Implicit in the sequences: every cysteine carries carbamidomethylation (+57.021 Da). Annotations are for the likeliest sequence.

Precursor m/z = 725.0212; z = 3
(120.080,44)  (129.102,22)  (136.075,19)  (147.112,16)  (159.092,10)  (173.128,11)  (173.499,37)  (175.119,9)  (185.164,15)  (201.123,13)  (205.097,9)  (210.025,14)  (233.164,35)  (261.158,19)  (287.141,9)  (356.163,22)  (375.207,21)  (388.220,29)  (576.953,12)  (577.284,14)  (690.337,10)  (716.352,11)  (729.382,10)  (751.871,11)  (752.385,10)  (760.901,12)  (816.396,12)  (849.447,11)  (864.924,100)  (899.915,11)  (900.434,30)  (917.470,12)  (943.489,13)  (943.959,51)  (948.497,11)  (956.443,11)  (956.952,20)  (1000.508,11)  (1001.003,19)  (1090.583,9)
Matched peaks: 175.119 [y1], 287.141 [b2], 356.163 [b3-18], 716.352 [y11^2], 751.871 [y12^2], 816.396 [y13^2], 864.924 [y14^2], 900.434 [y15^2], 943.959 [y16^2], 1000.508 [y17^2], 1001.003 [y17^2 iso1]
Best hit: [Acetyl]-MLSAPEALTEEEQEELRR - probable
Mods: acetylation on the N-terminus
Bond coverage: 8 of 17
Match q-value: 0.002
Protein: Tumor protein D52 (Tpd52, Q62393)
Protein's organism: Mus musculus
Neutral mass: 2172.042 Da
Residues whose order the peaks leave open: L8-R17

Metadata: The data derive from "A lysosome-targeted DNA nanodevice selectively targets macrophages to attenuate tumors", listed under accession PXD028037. Species: Mus musculus. Enzyme: trypsin. Instrument: Orbitrap Fusion Lumos; fragmentation: HCD.